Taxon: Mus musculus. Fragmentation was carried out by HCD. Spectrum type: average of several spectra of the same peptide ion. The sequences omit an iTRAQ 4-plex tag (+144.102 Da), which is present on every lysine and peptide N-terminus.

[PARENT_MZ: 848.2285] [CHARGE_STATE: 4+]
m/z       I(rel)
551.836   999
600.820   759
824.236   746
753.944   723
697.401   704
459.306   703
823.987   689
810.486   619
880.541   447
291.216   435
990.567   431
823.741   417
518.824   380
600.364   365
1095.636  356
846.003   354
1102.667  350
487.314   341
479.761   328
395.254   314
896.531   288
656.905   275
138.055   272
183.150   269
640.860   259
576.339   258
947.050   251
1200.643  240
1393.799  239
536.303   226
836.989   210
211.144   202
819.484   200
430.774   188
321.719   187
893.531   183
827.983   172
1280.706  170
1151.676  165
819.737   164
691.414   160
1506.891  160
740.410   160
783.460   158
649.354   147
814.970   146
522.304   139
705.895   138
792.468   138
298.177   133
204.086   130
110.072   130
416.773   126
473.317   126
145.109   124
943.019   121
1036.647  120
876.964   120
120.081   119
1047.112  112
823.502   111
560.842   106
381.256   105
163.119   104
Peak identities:
291.216	y1 +K
459.306	y3 +PA
880.541	y7
1036.647	y8 +R
518.824	y8 2+
1151.676	y9 +D
576.339	y9 2+
1280.706	y10 +E
640.860	y10 2+
1393.799	y11 +L
697.401	y11 2+
1506.891	y12 +I
753.944	y12 2+
810.486	y13 2+ +L
846.003	y14 2+ +A
896.531	y15 2+ +T
947.050	y16 2+ +T
990.567	y17 2+ +S
1047.112	y18 2+ +L
1095.636	y19 2+ +P
740.410	b3 +RKS(+79.97)
479.761	b5 2+ +FA
536.303	b6 2+ +L
1200.643	b7 +E
600.820	b7 2+
649.354	b8 2+ +P
705.895	b9 2+ +L
321.719	b3-H3PO4 2+
395.254	b4-H3PO4 2+
430.774	b5-H3PO4 2+
487.314	b6-H3PO4 2+
1102.667	b7-H3PO4
551.836	b7-H3PO4 2+
600.364	b8-H3PO4 2+
656.905	b9-H3PO4 2+
836.989	b13-H3PO4 2+
876.964	b13-H2O 2+
893.531	b14-H3PO4 2+
823.741	precursor-H3PO4 4+
183.150	PL-CO internal
211.144	PL internal
298.177	PLS internal
120.081	imm(F)
145.109	intact tag
823.987	precursor-H3PO4 4+ isotope
824.236	precursor-H3PO4 4+ 2nd isotope
First choice: RKS(+79.97)FALEPLSTTALILEDRPPNLPAK
How sure: high, 99%
Modifications: phosphorylation on S3
Formula: C142[13C]9H254N38[15N]3O44P
Theoretical neutral mass: 3388.8849 Da
Matched intensity: 86%
Protein: TBC1 domain family member 12 (Tbc1d12, Q6A039)
Position in protein: 305-330
Species: Mus musculus